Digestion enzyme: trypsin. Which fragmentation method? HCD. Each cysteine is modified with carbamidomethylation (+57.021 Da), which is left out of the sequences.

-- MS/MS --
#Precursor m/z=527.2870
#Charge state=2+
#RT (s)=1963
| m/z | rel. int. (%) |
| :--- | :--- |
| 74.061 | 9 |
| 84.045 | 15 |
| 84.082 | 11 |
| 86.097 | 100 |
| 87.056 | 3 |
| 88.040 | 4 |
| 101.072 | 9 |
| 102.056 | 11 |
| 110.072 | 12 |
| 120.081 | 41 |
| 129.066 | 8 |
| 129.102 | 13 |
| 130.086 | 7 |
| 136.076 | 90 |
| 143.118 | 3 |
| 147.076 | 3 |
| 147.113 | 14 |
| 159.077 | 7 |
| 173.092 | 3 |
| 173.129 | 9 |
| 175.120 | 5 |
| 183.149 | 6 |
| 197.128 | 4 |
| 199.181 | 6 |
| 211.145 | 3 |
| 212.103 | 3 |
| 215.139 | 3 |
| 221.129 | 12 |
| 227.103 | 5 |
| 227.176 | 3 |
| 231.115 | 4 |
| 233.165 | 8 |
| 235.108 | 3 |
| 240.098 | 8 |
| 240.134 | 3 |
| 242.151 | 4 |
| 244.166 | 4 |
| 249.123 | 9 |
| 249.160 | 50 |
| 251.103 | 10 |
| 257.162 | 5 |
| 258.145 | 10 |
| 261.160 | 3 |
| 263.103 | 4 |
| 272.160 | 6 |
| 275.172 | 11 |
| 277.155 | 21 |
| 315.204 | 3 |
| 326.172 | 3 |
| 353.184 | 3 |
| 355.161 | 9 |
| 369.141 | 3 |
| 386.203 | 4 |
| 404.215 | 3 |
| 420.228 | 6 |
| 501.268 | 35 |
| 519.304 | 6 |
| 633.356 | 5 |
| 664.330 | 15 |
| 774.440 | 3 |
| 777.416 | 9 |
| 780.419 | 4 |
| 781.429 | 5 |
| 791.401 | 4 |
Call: YLIYPEQK
ID confidence: 99%
Could also be: nothing close
Calculated mass: 1052.5542 Da
Precursor mass error: +4.9 ppm
Share of listed intensity explained: 65%
Bond coverage: 6 of 7
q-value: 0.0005
Neutral mass: 1052.559 Da
Residues the ladder does not order: Y1-L2
Assignments:
84.045,imm E-H2O
84.082,imm K-NH3
86.097,imm L/I
101.072,imm Q
102.056,imm E
129.102,y1-H2O
130.086,y1-NH3
136.076,imm Y
147.113,y1
199.181,int(LI-CO)
227.103,int(PE)
227.176,int(LI)
249.160,a2
257.162,y2-H2O
258.145,y2-NH3
275.172,y2
277.155,b2
355.161,int(PEQ)
386.203,y3-H2O
404.215,y3
501.268,y4
664.330,y5
777.416,y6